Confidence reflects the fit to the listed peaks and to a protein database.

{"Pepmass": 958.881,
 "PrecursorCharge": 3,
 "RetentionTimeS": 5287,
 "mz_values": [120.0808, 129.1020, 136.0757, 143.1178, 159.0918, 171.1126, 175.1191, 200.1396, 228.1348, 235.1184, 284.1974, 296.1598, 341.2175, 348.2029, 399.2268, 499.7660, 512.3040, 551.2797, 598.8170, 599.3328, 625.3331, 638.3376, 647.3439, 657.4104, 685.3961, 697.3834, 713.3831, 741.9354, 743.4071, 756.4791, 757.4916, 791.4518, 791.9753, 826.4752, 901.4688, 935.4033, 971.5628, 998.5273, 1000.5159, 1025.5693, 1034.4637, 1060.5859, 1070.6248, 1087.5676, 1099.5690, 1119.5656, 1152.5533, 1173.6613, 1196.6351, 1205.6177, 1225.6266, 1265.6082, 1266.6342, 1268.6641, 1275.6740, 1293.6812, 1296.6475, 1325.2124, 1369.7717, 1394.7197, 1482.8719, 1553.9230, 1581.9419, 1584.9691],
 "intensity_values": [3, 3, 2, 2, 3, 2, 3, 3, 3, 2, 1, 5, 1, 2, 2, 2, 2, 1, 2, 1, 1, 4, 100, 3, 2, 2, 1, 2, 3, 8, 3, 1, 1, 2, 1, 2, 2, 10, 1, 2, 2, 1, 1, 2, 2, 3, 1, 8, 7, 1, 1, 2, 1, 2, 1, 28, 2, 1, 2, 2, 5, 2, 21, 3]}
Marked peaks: y1 175.12; y7 743.41; y9 901.47; y10 998.53; y10 2+ 499.77; y11 1099.57; y12 1196.64; y12 2+ 598.82; y13 1293.68; y13 2+ 647.34; b2 171.11; b3 284.20; b4 399.23; b5 512.30; b6 599.33; b8 826.48; b10 1060.59; b11 1173.66; b13 1369.77; b13 2+ 685.40; b14 1482.87; b14 2+ 741.94; b15 1581.94; y13-H2O 1275.67; y13-H2O 2+ 638.34; a2 143.12; internal QV-CO 200.14; internal QV 228.13; internal PH 235.12; internal PPT 296.16; internal PHL 348.20; internal PPTPGT 551.28; internal PHLPVL 657.41
Top candidate: GIIDLSQVPHLPVLVPPTPGTPATAIDR
ID confidence: 0.90
Modified residues: none
Theoretical neutral mass: 2873.6015 Da
Backbone bonds with an ion: 17 of 27
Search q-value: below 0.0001
Neutral mass: 2873.621 Da

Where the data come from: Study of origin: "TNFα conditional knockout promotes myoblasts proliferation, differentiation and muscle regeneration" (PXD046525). Organism: Mus musculus. The sample: material: primary myoblasts; genotype: floxed control (Tnf flox); time: 2 days differentiation; extract: nuclear protein fraction. Peptides were produced with trypsin as the protease. Precursors were fragmented using HCD; instrument: Orbitrap Exploris 480.